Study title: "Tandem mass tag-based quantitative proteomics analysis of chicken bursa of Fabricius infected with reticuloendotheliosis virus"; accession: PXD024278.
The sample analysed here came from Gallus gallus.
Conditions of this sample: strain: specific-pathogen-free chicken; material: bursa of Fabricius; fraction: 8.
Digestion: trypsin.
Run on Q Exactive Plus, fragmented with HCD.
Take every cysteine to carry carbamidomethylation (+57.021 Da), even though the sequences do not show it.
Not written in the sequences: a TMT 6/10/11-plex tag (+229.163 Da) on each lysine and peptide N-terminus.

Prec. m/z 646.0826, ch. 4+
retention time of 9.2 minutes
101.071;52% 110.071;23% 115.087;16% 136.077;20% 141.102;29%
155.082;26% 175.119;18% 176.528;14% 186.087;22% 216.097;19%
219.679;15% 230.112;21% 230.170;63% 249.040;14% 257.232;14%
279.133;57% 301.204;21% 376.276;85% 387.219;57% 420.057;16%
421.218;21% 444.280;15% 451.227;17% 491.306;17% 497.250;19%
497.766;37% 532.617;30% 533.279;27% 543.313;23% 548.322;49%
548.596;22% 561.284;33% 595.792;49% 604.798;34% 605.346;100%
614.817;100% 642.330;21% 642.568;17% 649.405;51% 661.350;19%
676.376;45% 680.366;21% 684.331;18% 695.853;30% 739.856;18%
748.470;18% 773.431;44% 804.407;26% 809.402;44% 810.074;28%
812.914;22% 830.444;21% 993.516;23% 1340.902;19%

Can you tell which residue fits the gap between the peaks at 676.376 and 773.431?
The spacing of 97.055 matches proline (P), whose residue mass is 97.053.

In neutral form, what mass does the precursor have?
The m/z less the proton mass (1.00728), all multiplied by 4, is 2580.301 Da.

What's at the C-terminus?
Lysine, i.e. K.

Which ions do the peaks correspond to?
376.276 -> y1 +K, 491.306 -> y2 +D, 548.322 -> y3 +G, 605.346 -> y4 +G, 676.376 -> y5 +A, 773.431 -> y6 +P, 387.219 -> y6++, 830.444 -> y7 +G, 543.313 -> b3 +GQQ, 680.366 -> b4 +H, 993.516 -> b7 +QGQ, 497.250 -> b7++, 561.284 -> b8++ +Q, 604.798 -> b9++ +S, 661.350 -> b10++ +L, 595.792 -> b9-H2O++, 695.853 -> b11-H2O++, 739.856 -> b12-NH3++, 155.082 -> int(GP), 186.087 -> int(QG), 216.097 -> int(QS), 101.071 -> immonium Q, 110.071 -> immonium H, 230.170 -> cleaved tag

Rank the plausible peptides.
GQQHQGQQSLSSQQGPAGGDK - almost certain

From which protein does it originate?
Splicing factor proline and glutamine rich (SFPQ, A0A1D5P8I3), residues 192 to 212.